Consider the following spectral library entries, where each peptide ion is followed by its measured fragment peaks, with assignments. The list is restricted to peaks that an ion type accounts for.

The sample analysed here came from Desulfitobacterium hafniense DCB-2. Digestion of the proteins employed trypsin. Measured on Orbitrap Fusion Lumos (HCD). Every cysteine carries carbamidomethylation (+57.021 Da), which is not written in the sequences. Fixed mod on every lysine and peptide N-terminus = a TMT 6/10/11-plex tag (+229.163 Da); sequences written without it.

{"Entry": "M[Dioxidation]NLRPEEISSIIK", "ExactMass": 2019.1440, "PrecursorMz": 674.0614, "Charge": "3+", "productMz": [199.109,227.105,230.172,356.148,376.279,388.721,393.204,489.364,501.770,507.248,566.292,592.338,602.449,620.333,666.351,689.482,700.861,709.867,759.408,766.410,766.911,776.514,889.599,985.505,1114.549,1244.740,1390.730,1418.726], "intensity": [15,22,95,35,94,17,23,73,22,48,36,15,23,27,21,30,22,53,100,17,18,52,18,24,31,23,20,20], "ion": ["int PE-CO","int PE","intact tag","int PEE","y1","b4²⁺","b1","y2","b6²⁺","b2","b7²⁺","a3","y3","b3","b9²⁺","y4","b10-H2O²⁺","b10²⁺","b4-NH3","b11²⁺","b11²⁺ 13C","y5","y6","b6-NH3","b7-NH3","y9","a10","b10"]}
Certainty: 90%

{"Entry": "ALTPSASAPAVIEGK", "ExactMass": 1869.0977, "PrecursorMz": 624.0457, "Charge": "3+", "productMz": [141.104,169.099,230.172,240.136,268.168,301.210,376.279,386.300,414.295,433.301,497.333,515.344,562.345,675.430,681.419,699.430,770.467,774.499,839.489,857.500,900.542,910.526,928.537,942.589], "intensity": [30,80,59,11,44,33,35,13,79,100,14,97,87,67,17,27,24,24,33,33,14,13,58,26], "ion": ["int AP-CO","int AP","intact tag","int APA","int PAV","b1","y1","a2","b2","y2","b3-H2O","b3","y3","y4","b5-H2O","b5","b6","y5","b7-H2O","b7","a8","b8-H2O","b8","y7"]}
Certainty: 99%

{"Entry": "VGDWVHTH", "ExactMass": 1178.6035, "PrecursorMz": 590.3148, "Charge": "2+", "productMz": [110.072,156.078,159.093,230.172,239.116,257.127,301.246,329.241,376.176,462.255,501.292,512.779,581.309,659.377,687.372,758.446,786.442,895.503,923.501], "intensity": [80,68,6,21,30,27,7,10,10,4,100,5,4,12,71,26,48,7,10], "ion": ["Imm-H","y1","Imm-W","intact tag","y2-H2O","y2","a1","b1","y3-H2O","b6²⁺","b3","b7²⁺","parent-H2O²⁺","a4","b4","a5","b5","a6","b6"]}
Certainty: 99%

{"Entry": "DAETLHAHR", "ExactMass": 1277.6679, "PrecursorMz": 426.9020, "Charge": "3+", "productMz": [102.056,110.072,158.094,175.120,181.110,209.105,230.172,260.643,295.154,312.180,345.200,366.191,383.218,388.242,416.239,517.287,520.278,545.282,618.336,628.319,646.330,731.421,759.414], "intensity": [10,100,5,39,6,22,14,11,11,13,16,6,42,8,24,17,27,52,13,12,34,6,8], "ion": ["Imm-E","Imm-H","y1-NH3","y1","int HA-CO","int HA","intact tag","y4²⁺","y2-NH3","y2","b1","y3-NH3","y3","a2","b2","a3","y4","b3","a4","b4-H2O","b4","a5","b5"]}
Certainty: 99%